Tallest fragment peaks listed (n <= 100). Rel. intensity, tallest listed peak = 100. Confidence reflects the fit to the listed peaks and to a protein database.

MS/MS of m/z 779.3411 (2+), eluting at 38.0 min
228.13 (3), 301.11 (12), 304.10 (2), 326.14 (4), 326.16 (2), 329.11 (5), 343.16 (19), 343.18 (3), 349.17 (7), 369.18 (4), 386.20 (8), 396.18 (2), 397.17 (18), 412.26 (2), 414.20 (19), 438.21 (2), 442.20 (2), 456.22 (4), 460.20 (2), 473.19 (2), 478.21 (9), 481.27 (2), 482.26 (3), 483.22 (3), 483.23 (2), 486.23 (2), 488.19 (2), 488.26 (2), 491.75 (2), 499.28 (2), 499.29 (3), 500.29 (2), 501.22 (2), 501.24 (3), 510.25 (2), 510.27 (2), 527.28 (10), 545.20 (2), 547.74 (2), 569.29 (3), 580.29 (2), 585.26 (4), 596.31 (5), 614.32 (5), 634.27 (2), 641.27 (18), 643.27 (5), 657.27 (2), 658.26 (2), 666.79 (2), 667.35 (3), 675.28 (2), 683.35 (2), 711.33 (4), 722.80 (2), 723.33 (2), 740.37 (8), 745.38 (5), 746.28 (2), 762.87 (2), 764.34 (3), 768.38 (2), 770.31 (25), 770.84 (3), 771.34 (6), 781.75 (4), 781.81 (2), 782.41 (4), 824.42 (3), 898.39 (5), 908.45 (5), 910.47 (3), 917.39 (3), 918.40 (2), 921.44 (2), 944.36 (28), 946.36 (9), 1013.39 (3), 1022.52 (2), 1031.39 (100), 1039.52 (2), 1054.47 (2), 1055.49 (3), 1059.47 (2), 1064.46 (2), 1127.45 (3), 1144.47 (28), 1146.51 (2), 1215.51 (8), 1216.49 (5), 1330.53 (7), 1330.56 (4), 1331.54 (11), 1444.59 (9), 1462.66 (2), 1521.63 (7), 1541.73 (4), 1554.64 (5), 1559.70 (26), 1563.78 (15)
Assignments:
  228.13 b(2)
  301.11 int. NDA
  343.16 b(3)
  349.17 y(2)
  386.20 a(4)
  396.18 b(4)-H2O
  397.17 b(4)-NH3
  414.20 b(4)
  460.20 y(3)-H2O
  478.21 y(3)
  510.25 b(5)-NH3
  527.28 b(5)
  596.31 b(6)-H2O
  614.32 b(6)
  641.27 y(4)
  722.80 y(11)++
  770.31 y(5)
  771.34 b(7)-NH3
  944.36 y(6)
  1013.39 y(7)-H2O
  1031.39 y(7)
  1127.45 y(8)-NH3
  1144.47 y(8)
  1215.51 y(9)
  1330.53 y(10)
  1444.59 y(11)
Rank 1: INDALSC[Propionamide]EYEC[Propionamide]R
Reliability: 99%
Molecular formula: C63H100N18O24S2
Calculated monoisotopic mass: 1556.6599 Da
Mass error: +5.0 ppm
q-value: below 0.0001

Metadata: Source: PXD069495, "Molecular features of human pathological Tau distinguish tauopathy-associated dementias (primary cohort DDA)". Species sampled: Homo sapiens. Sample conditions: material: cerebral cortex; clinical group: Alzheimer disease; extract: sarkosyl-insoluble fraction. Proteins were cut into peptides with trypsin. Which instrument? timsTOF Pro.